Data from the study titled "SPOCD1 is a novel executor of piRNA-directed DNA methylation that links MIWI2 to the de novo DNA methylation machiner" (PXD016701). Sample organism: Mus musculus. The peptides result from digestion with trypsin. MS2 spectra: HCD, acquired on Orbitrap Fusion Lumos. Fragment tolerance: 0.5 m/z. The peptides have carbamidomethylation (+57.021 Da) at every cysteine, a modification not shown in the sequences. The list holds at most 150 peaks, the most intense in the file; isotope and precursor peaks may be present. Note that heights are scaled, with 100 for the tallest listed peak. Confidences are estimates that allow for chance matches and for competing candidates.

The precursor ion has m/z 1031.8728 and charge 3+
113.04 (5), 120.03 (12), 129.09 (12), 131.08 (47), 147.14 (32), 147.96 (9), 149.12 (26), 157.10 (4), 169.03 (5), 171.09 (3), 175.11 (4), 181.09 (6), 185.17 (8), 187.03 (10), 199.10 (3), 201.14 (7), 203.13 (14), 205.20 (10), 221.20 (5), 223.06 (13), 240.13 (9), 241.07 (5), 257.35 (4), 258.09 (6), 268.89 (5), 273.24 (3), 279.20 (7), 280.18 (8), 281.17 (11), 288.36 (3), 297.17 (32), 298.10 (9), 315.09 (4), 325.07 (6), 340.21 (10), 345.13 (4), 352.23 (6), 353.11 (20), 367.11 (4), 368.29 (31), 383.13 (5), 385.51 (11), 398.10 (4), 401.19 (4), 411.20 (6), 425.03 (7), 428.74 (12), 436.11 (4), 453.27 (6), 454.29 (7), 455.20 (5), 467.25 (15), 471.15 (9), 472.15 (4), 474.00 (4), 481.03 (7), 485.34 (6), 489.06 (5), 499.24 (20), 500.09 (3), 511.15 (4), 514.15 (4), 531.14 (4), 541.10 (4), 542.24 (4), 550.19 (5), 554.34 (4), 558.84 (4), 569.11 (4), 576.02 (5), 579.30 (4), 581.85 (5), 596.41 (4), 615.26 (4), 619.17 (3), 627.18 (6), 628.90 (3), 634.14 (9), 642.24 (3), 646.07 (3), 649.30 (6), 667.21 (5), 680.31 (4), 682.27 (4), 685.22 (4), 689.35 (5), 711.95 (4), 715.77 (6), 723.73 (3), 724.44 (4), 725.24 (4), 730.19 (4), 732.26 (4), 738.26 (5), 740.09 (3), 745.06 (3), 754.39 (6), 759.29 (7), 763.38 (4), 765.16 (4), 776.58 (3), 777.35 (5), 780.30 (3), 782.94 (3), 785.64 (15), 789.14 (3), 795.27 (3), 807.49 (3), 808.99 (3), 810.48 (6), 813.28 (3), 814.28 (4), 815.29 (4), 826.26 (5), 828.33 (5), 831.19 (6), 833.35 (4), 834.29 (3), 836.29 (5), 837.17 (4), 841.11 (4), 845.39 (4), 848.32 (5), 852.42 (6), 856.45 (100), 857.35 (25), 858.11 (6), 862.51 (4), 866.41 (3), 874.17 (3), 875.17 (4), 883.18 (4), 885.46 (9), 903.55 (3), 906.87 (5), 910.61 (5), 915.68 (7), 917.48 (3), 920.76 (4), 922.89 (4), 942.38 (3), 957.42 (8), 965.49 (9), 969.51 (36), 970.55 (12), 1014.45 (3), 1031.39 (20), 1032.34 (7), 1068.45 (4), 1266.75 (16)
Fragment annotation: y1 (175.11); y3 (401.19); y7 (856.45); y7(2+) (428.74); y8 (969.51); y11 (1266.75); y11(2+) (634.14); y14(2+) (785.64); b2 (258.09); b3 (315.09); b5 (499.24); b6 (596.41); b9 (866.41); b10 (965.49); b2-H2O (240.13); b3-H2O (297.17); b4-H2O (368.29); a5 (471.15); b5 13C (500.09); y7 13C (857.35); y8 13C (970.55)
Best match: EQGALPAQAVSLSGSQESSPTVLPTQELLR, probability 90%
Modified residues: none | Chemical formula: C132H221N37O48 | Calculated monoisotopic mass: 3092.5990 Da | Explained intensity: 31% | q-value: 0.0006 | From protein: mRNA-decapping enzyme 1B (Dcp1b, Q3U564) | Location: 413-442 | Organism: Mus musculus | Observed mass: 3092.597 Da